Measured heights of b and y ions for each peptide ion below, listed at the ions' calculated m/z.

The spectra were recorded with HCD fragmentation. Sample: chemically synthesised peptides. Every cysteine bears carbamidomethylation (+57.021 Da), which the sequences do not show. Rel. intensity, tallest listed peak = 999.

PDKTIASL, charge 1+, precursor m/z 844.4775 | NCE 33
213.087 290 b(2)
219.134 70 y(2)
290.171 70 y(3)
341.182 979 b(3)
442.230 999 b(4)
555.314 539 b(5)
626.351 649 b(6)
632.398 140 y(6)
713.383 320 b(7)
747.425 40 y(7)

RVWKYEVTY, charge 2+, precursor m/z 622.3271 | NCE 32
182.081 360 y(1)
256.177 80 b(2)
283.129 729 y(2)
367.211 90 b(5) 2+
382.197 30 y(3)
431.732 360 b(6) 2+
442.256 410 b(3)
481.266 330 b(7) 2+
531.790 170 b(8) 2+
570.351 440 b(4)
733.414 210 b(5)
862.457 999 b(6)
961.525 420 b(7)
1062.573 60 b(8)

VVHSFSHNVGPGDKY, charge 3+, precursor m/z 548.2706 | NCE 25
182.081 100 y(1)
199.144 110 b(2)
290.142 20 y(5) 2+
310.176 60 y(2)
336.203 150 b(3)
397.701 110 b(7) 2+
423.235 20 b(4)
425.203 20 y(3)
454.722 380 b(8) 2+
482.225 999 y(4)
493.738 20 y(9) 2+
504.257 240 b(9) 2+
532.767 140 b(10) 2+
537.254 40 y(10) 2+
579.277 90 y(5)
609.804 20 b(12) 2+
610.788 30 y(11) 2+
636.299 200 y(6)
654.304 150 y(12) 2+
667.318 90 b(13) 2+
722.834 270 y(13) 2+
731.365 30 b(14) 2+
735.367 50 y(7)
772.368 20 y(14) 2+
794.394 10 b(7)
849.410 30 y(8)
1007.506 10 b(9)

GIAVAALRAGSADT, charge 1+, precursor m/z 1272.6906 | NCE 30
242.150 50 b(3)
341.218 20 b(4)
412.255 40 b(5)
483.293 80 b(6)
596.377 50 b(7)
752.478 110 b(8)
790.405 20 y(8)
823.515 20 b(9)
861.442 20 y(9)
880.536 30 b(10)
967.568 20 b(11)
1038.605 40 b(12)
1153.632 999 b(13)

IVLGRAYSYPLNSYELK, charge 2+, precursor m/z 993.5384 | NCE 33
147.113 340 y(1)
213.160 180 b(2)
260.197 480 y(2)
389.239 130 y(3)
539.366 80 b(5)
552.303 160 y(4)
560.811 30 b(10) 2+
610.404 30 b(6)
639.335 200 y(5)
674.375 40 b(12) 2+
717.891 220 b(13) 2+
753.378 140 y(6)
773.467 140 b(7)
830.920 40 y(14) 2+
860.499 130 b(8)
887.462 40 y(15) 2+
963.515 360 y(8)
1023.562 999 b(9)
1126.578 30 y(9)
1213.610 40 y(10)
1233.699 260 b(11)
1347.742 210 b(12)
1434.774 120 b(13)
1597.837 40 b(14)
1726.880 160 b(15)
1839.964 30 b(16)

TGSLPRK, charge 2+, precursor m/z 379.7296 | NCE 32
147.113 380 y(1)
159.076 519 b(2)
246.108 260 b(3)
300.695 90 y(5) 2+
329.206 280 y(6) 2+
400.267 999 y(3)
513.351 290 y(4)
600.383 789 y(5)
657.404 649 y(6)